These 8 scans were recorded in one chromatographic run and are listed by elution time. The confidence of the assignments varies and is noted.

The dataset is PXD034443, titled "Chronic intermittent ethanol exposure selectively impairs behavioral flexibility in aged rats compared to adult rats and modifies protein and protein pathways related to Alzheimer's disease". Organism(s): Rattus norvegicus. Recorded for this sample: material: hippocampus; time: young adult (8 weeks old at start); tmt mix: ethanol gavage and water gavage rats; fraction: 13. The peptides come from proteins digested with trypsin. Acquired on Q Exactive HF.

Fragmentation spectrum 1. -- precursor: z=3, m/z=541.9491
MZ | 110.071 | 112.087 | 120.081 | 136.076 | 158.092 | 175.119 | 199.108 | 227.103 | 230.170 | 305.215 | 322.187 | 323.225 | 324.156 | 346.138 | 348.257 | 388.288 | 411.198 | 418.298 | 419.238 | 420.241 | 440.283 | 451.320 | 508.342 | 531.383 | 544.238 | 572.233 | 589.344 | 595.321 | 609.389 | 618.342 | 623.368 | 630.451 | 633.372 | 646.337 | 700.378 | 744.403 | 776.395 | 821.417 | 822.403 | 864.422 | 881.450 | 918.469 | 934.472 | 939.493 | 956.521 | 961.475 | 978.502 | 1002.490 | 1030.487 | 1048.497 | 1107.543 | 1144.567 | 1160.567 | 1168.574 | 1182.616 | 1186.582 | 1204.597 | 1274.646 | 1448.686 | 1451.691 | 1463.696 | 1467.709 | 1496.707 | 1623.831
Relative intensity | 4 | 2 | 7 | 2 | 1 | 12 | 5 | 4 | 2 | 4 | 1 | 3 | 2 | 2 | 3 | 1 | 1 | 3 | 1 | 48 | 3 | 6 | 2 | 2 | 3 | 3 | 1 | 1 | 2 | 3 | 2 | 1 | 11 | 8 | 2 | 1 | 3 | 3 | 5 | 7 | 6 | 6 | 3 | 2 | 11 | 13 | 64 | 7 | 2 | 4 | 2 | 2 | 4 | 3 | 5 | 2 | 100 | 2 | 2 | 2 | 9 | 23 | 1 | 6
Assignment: (tmtpro)-DPEPPEPLTFR with a sodium ion in place of a proton (+21.982 Da) (unlocalised)
Match confidence: strong, 90%
Next best: n/a
Explained peaks:
1204.60: y10+
978.50: y8+
420.24: b1+
961.48: y8-NH3+
175.12: y1+
633.37: y5+
646.34: b3+
864.42: y7-NH3+
120.08: Imm-F
881.45: y7+
1623.83: prec+
199.11: internal PE-CO
227.10: internal PE
305.22: intact tag
572.23: internal PEPPE(na)
618.34: a3+
1186.58: y10-H2O+
1107.54: y9+
346.14: internal PPE(na)
112.09: Imm-R-NH3
324.16: internal PEP
322.19: y2+
158.09: y1-NH3+

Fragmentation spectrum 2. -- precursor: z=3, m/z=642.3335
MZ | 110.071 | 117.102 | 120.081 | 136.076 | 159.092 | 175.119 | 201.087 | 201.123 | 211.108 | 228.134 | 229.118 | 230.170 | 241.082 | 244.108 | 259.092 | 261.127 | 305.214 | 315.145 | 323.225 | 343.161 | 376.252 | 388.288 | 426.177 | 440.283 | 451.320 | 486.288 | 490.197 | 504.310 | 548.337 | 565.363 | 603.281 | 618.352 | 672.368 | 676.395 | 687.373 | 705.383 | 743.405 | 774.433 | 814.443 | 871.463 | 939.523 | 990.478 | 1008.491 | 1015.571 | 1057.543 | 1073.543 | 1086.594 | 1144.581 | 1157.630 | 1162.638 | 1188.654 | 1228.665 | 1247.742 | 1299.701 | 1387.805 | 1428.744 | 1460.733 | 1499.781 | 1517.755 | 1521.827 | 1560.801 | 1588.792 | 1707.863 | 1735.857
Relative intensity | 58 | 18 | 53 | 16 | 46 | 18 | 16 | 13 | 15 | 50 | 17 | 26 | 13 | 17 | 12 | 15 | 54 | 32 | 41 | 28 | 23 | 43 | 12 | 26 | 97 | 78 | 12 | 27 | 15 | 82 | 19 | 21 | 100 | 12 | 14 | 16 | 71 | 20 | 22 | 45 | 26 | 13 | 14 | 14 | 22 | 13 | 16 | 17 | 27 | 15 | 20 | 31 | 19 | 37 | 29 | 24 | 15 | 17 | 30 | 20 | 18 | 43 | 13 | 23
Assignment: LDNLM(ox)LELDGTENK(tmtpro)
Match confidence: moderate, 80%
Next best: n/a
Explained peaks:
451.32: y1+
565.36: y2+
305.21: intact tag
343.16: b3+
603.28: b5+
229.12: b2+
211.11: b2-H2O+
548.34: y2-NH3+
201.12: a2+
676.40: y3-H2O+

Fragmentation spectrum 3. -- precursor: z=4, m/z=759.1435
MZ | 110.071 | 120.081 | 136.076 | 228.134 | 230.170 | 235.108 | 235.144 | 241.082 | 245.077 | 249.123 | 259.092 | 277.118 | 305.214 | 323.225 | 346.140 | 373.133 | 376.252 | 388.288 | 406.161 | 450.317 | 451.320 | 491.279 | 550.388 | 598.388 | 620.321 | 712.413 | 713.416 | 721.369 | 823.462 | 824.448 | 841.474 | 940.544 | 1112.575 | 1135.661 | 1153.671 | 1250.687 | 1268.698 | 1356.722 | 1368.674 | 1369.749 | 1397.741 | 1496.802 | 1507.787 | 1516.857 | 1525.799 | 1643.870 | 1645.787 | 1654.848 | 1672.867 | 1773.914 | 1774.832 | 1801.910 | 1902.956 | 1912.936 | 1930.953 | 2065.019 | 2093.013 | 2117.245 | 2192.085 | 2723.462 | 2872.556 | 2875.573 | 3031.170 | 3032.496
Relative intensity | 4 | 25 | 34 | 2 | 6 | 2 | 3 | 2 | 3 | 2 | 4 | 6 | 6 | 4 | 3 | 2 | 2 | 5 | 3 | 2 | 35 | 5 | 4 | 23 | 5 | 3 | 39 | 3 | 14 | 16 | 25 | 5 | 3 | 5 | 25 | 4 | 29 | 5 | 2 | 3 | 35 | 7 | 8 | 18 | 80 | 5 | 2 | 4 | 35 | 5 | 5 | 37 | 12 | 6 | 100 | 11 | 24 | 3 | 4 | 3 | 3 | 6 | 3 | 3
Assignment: (tmtpro)-ADETK(tmtpro)DEQFEEYVQN(deam)FK(tmtpro)
Match confidence: very strong, 99%
Next best: n/a
Explained peaks:
1930.95: b11+
1525.80: b8+
713.42: y3+
1801.91: b10+
451.32: y1+
1397.74: b7+
1672.87: b9+
136.08: Imm-Y
1268.70: b6+
120.08: Imm-F
841.47: y4+
1153.67: b5+
598.39: y2+
824.45: y4-NH3+
823.46: y4-H2O+
1902.96: a11+
1507.79: b8-H2O+
1912.94: b11-H2O+
277.12: internal FE
305.21: intact tag
491.28: b2+
620.32: b3+
1773.91: a10+
1135.66: b5-H2O+
940.54: y5+
1654.85: b9-H2O+
1250.69: b6-H2O+
259.09: internal EE
406.16: internal FEE
721.37: b4+
1369.75: a7+
245.08: internal DE
376.25: b1+
249.12: internal FE-CO
373.13: internal DEQ
228.13: internal VQ
241.08: internal EE-H2O

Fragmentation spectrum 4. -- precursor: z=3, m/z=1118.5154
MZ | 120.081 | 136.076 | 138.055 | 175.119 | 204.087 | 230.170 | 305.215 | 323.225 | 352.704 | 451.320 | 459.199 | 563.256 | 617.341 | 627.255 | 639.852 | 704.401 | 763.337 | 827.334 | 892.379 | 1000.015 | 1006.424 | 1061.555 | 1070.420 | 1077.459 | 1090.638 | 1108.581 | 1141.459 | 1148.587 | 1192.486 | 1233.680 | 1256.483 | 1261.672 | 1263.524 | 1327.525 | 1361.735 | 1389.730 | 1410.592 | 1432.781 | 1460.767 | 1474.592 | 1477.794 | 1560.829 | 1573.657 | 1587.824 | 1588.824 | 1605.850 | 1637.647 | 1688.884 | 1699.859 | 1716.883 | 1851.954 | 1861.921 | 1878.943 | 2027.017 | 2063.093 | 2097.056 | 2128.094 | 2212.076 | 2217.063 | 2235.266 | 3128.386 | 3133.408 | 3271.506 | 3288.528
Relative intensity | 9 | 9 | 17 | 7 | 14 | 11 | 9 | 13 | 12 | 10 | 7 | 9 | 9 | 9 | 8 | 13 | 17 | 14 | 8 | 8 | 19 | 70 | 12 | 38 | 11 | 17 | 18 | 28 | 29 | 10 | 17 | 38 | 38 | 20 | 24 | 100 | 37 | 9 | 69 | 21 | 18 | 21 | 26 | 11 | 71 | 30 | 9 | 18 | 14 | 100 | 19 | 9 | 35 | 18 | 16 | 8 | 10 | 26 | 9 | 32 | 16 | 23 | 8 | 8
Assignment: (tmtpro)-RQDLEDSLQAQQYFADANEAESW(diox)M(ox)R
Match confidence: strong, 85%
Next best: n/a
Explained peaks:
1389.73: b9+
1716.88: b12+
1588.82: b11+
1061.56: b6+
1460.77: b10+
1077.46: y9-CH4SO+
1261.67: b8+
1263.52: y11-CH4SO+
1410.59: y12-CH4SO+
1192.49: y10-CH4SO+
1148.59: b7+
1573.66: y13-CH4SO+
1361.74: a9+
1474.59: y12+
1560.83: a11+
1327.53: y11+
1006.42: y8-CH4SO+
2027.02: b14+
1688.88: a12+
1141.46: y9+
763.34: y6-CH4SO+
1256.48: y10+
1699.86: b12-NH3+
827.33: y6+
704.40: b3+
352.70: b3++
1070.42: y8+
1233.68: a8+
305.22: intact tag
1637.65: y13+
120.08: Imm-F
563.26: y4-CH4SO+
136.08: Imm-Y
1432.78: a10+
627.26: y4+
1861.92: b13-H2O+
892.38: y7-CH4SO+
175.12: y1+

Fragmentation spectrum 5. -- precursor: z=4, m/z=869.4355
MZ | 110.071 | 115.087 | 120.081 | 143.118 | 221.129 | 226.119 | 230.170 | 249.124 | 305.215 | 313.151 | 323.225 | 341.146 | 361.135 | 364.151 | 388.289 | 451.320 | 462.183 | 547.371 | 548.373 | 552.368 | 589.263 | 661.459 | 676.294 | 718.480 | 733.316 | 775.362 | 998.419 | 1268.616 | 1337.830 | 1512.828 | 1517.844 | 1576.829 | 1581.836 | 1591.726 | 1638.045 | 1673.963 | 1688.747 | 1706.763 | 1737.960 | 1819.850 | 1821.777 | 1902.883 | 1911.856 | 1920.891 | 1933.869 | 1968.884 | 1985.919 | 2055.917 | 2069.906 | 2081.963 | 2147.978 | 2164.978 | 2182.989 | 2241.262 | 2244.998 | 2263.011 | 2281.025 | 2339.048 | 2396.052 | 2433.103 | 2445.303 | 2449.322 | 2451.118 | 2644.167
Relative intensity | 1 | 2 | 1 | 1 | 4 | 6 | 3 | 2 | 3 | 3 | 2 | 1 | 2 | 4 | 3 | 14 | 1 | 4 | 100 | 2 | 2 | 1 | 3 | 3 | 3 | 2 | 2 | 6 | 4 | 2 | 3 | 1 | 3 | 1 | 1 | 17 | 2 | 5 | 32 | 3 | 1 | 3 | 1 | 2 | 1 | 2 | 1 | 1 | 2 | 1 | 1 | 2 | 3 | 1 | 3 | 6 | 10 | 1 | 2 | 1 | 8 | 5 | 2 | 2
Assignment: TFDPQSGPQNSSDILEHTDITTGSDLGIPK(tmtpro)
Match confidence: strong, 90%
Next best: n/a
Explained peaks:
548.37: y2+
451.32: y1+
226.12: internal PQ
221.13: a2+
364.15: b3+
305.22: intact tag
733.32: b7+
718.48: y4+
313.15: internal PQS
676.29: b6+
2182.99: b20+
2069.91: b19+
2644.17: b25+
2164.98: b20-H2O+
589.26: b5+
249.12: b2+
361.14: internal TGSD
120.08: Imm-F
341.15: internal DPQ
110.07: Imm-H
661.46: y3+

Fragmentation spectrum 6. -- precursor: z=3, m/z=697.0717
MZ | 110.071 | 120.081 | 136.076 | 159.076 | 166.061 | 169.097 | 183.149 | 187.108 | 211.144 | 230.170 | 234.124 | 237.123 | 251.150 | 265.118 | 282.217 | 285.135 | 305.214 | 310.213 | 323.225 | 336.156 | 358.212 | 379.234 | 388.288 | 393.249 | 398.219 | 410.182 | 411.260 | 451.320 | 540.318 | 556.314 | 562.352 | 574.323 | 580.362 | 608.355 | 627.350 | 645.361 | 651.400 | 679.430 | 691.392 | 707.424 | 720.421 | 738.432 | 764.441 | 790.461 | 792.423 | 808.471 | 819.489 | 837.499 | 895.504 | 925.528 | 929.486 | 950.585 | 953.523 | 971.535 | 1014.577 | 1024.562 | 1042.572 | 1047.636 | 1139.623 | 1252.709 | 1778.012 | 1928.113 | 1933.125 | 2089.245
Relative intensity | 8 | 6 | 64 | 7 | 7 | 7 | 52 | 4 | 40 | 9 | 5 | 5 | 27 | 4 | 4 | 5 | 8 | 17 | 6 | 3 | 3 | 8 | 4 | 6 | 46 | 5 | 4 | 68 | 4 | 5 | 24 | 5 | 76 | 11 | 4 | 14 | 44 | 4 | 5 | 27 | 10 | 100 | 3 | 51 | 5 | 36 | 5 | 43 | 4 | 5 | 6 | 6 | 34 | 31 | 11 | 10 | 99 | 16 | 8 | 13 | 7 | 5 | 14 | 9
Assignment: IHFPLVTYAPIVSAEK(tmtpro)
Match confidence: very strong, 99%
Next best: n/a
Explained peaks:
738.43: y4+
1042.57: b9+
580.36: y2+
451.32: y1+
136.08: Imm-Y
183.15: internal PL-CO
790.46: b7-H2O+
398.22: b3+
651.40: y3+
837.50: y5+
211.14: internal PL
808.47: b7+
953.52: b8-H2O+
971.54: b8+
251.15: b2+
707.42: b6+
562.35: y2-H2O+
310.21: internal PLV
1047.64: y7+
645.36: internal PLVTYA
1252.71: b11+
608.36: b5+
1014.58: a9+
1024.56: b9-H2O+
720.42: y4-H2O+
1139.62: b10+
110.07: Imm-H
305.21: intact tag
169.10: internal AP
159.08: internal SA
120.08: Imm-F
950.59: y6+
574.32: internal PLVTY
691.39: prec-NH3+++
237.12: internal TY-CO
819.49: y5-H2O+
285.14: internal HF
265.12: internal TY
679.43: a6+
187.11: internal VS
411.26: internal PLVT
358.21: internal FPL
336.16: internal TYA

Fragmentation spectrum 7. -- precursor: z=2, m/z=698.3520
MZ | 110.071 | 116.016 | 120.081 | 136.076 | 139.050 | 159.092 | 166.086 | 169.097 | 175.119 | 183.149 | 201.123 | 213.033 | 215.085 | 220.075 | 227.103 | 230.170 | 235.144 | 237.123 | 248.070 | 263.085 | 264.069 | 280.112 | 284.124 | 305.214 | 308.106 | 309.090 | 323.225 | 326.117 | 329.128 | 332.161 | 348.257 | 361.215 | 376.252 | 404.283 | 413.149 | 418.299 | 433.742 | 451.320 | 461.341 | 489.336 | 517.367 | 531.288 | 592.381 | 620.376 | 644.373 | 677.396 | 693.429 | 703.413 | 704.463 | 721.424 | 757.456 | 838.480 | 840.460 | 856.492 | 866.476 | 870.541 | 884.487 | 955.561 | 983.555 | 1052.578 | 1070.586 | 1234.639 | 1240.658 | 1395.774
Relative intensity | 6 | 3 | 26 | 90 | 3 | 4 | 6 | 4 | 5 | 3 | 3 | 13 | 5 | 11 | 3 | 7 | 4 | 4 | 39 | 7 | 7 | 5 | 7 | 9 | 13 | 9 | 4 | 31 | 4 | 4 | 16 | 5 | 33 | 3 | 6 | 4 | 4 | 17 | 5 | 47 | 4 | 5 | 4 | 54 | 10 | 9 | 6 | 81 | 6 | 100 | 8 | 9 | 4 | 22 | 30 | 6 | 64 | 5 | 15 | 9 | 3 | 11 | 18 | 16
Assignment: (tmtpro)-AIMTYVSC(cam)F
Match confidence: very strong, 99%
Next best: n/a
Explained peaks:
721.42: b4+
136.08: Imm-Y
703.41: b4-H2O+
884.49: b5+
620.38: b3+
489.34: b2+
248.07: internal SC(cam)
376.25: b1+
326.12: y2+
866.48: b5-H2O+
120.08: Imm-F
856.49: a5+
348.26: a1+
983.56: b6+
308.11: y2-H2O+
220.08: internal SC(cam)-CO
1052.58: b7-H2O+
305.21: intact tag
166.09: y1+
693.43: a4+
413.15: y3+
461.34: a2+
955.56: a6+
592.38: a3+
1070.59: b7+

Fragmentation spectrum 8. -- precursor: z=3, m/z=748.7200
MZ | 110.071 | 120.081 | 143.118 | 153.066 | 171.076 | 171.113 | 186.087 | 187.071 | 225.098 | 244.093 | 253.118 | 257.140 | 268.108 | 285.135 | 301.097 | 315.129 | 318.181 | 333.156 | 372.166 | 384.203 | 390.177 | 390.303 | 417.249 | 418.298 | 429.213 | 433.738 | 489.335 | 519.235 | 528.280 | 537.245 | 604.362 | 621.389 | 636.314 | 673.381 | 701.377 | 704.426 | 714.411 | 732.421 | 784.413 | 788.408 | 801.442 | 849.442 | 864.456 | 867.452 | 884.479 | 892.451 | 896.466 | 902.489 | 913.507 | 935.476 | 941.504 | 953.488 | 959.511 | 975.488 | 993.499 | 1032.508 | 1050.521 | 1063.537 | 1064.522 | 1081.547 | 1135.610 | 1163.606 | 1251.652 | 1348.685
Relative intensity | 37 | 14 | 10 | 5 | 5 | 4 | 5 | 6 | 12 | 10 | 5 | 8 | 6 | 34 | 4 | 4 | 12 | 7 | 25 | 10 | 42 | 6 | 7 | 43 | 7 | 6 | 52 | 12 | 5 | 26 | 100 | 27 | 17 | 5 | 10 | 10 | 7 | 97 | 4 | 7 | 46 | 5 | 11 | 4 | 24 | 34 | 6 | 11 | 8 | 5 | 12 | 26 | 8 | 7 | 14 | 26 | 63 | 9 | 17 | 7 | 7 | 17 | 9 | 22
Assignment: (tmtpro)-LADQC(cam)TGLQGFLVFHSF
Match confidence: very strong, 99%
Next best: n/a
Explained peaks:
604.36: b3+
732.42: b4+
1050.52: b7+
489.34: b2+
418.30: b1+
390.18: y3+
110.07: Imm-H
892.45: b5+
285.14: internal FH
1032.51: b7-H2O+
953.49: y8+
537.25: y4+
372.17: y3-H2O+
1348.69: b10+
636.31: y5+
1163.61: b8+
1064.52: y9-NH3+
993.50: b6+
120.08: Imm-F
225.10: internal HS
519.24: y4-H2O+
318.18: internal GFL
864.46: a5+
384.20: internal VFH
704.43: a4+
244.09: internal DQ
143.12: internal GL-CO
1063.54: y9-H2O+
1251.65: y11+
257.14: internal FH-CO
714.41: b4-H2O+
1081.55: y9+
333.16: internal QGF
417.25: internal GFLV
1135.61: a8+
975.49: b6-H2O+
896.47: y7+
187.07: internal AD
390.30: a1+
935.48: y8-H2O+
186.09: internal QG
253.12: y2+
315.13: internal ADQ
171.11: internal GL